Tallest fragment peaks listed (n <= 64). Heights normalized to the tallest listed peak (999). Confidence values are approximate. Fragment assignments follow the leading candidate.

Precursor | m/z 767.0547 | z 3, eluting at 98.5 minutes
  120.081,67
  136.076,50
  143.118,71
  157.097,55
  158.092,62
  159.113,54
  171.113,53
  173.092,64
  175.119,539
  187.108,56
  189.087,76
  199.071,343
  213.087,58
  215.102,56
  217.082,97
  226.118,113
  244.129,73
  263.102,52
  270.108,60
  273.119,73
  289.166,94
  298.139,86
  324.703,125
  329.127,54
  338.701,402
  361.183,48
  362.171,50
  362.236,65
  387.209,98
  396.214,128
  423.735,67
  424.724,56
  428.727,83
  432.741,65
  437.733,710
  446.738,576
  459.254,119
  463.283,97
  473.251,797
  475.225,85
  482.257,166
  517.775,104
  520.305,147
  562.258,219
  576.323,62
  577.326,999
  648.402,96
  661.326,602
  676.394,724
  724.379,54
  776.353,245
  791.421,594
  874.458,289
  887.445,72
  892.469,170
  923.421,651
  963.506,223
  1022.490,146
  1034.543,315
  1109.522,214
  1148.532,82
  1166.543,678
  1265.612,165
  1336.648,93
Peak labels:
- y1, 175.119
- y3, 361.183
- y4, 475.225
- y5, 562.258
- y6, 661.326
- y7, 776.353
- y8, 923.421
- y9, 1022.490
- y10, 1109.522
- y11, 1166.543
- y12, 1265.612
- y13, 1336.648
- b1, 362.236
- b2, 463.283
- b3, 520.305
- b4, 577.326
- b5, 676.394
- b6, 791.421
- b7, 892.469
- b8, 963.506
- b9, 1034.543
- y1-NH3, 158.092
- y2-NH3, 273.119
- y11-H2O, 1148.532
- b7-H2O, 874.458
- a5, 648.402
- int(AV-CO), 143.118
- int(GV), 157.097
- int(SV-CO), 159.113
- int(AV), 171.113
- int(TA), 173.092
- int(SV), 187.108
- int(DT-CO), 189.087
- int(DT-H2O), 199.071
- int(VD), 215.102
- int(DT), 217.082
- int(TAA-H2O), 226.118
- int(TAA), 244.129
- int(FD), 263.102
- int(VFD), 362.171
- immonium F, 120.081
Peptide: [TMTpro]-GTGGVDTAAVGSVFDVSNADR (confidence 0.99)
Modifications: a TMTpro tag on the N-terminus; Formula: C90[13C]7H156N26[15N]2O36; Theoretical neutral mass: 2298.1413 Da; Error: +0.4 ppm; Bond coverage: 19 of 20; Protein match: Creatine kinase M-type (CKM, P06732); Protein's organism: Homo sapiens

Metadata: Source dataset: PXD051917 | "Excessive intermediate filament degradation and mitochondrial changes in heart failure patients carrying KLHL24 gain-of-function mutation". Taxon: Homo sapiens. Cleaved with trypsin. Precursors were fragmented using HCD; instrument: Orbitrap Exploris 480.